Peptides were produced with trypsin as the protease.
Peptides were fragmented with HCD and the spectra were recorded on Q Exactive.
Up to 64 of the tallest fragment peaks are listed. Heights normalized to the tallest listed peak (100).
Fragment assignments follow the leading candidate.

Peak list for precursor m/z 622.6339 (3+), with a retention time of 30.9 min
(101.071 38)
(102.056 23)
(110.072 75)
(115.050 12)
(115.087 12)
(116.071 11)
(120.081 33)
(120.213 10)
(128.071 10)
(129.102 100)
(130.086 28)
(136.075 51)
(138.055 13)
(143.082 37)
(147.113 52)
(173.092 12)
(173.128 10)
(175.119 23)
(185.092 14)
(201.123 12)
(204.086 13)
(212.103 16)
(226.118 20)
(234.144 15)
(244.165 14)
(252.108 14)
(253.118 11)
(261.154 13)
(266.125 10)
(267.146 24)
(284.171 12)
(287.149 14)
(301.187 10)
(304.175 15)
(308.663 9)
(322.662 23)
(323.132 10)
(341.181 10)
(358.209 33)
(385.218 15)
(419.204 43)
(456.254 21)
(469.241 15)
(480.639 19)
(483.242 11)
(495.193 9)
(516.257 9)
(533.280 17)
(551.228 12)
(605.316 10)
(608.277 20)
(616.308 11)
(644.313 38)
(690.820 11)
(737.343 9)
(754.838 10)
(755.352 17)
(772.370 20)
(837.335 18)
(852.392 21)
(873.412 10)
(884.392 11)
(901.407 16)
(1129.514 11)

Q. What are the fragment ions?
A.
129.102	y1-H2O
110.072	immonium H
147.113	y1
419.204	b3
101.071	immonium Q
644.313	b5
358.209	y3
120.081	immonium F
130.086	y1-NH3
102.056	immonium E
322.662	b5^2
852.392	y7
226.118	internal PQ
772.370	b6
755.352	b6-NH3
901.407	b7
212.103	internal PN
469.241	y4-NH3
304.175	b2
287.149	b2-NH3
252.108	internal NH
261.154	y2
483.242	y8^2
1129.514	b9
884.392	b7-NH3
690.820	b11^2
341.181	y3-NH3
873.412	a7
266.125	internal HQ
754.838	b12^2
495.193	internal DNHQ
516.257	b4

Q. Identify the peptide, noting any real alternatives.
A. FRDPQQELDNHQPNK
Confidence: 0.99

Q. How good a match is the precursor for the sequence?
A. Against the calculated m/z of 622.6345, the error is -0.9 ppm.

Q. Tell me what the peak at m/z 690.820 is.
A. m/z 690.820 is identified as b11^2, representing the first 11 residues (FRDPQQELDNH), charge 2+.

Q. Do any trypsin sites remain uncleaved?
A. No cut occurred after R2, so the count is 1.